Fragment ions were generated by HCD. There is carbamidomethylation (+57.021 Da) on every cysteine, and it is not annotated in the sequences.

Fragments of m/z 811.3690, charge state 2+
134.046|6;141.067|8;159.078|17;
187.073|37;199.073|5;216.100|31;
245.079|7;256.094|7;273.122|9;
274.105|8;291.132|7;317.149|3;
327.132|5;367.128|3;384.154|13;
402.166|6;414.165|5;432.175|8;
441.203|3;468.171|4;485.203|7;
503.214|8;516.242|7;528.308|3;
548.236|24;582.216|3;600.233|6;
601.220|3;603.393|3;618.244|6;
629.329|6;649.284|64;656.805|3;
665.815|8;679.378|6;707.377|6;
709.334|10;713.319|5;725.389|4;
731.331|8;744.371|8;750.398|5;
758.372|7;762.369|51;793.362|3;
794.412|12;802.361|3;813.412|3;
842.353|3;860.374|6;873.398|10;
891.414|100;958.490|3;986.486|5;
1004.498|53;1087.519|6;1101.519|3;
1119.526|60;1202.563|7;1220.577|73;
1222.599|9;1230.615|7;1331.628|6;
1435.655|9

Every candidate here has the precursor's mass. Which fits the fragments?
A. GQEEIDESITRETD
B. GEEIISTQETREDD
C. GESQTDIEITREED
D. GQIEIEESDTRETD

Answer: C (GESQTDIEITREED).

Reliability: 99%
Assigned peaks: y1 = 134.05; y4 = 548.24; y5 = 649.28; y6 = 762.37; y7 = 891.41; y8 = 1004.50; y9 = 1119.53; y10 = 1220.58; y12 = 1435.66; b2 = 187.07; b3 = 274.11; b4 = 402.17; b5 = 503.21; b6 = 618.24; b7 = 731.33; b8 = 860.37; b11 = 1230.62; y2-H2O = 245.08; y7-H2O = 873.40; y8-H2O = 986.49; y9-H2O = 1101.52; y10-H2O = 1202.56; y11-H2O²⁺ = 665.82; y12-H2O²⁺ = 709.33; b3-H2O = 256.09; b4-H2O = 384.15; b5-H2O = 485.20; b6-H2O = 600.23; b6-NH3 = 601.22; b7-H2O = 713.32; b8-H2O = 842.35; a2 = 159.08; p-H2O²⁺ = 802.36; int SQ = 216.10; int SQT = 317.15; int SQTD = 432.18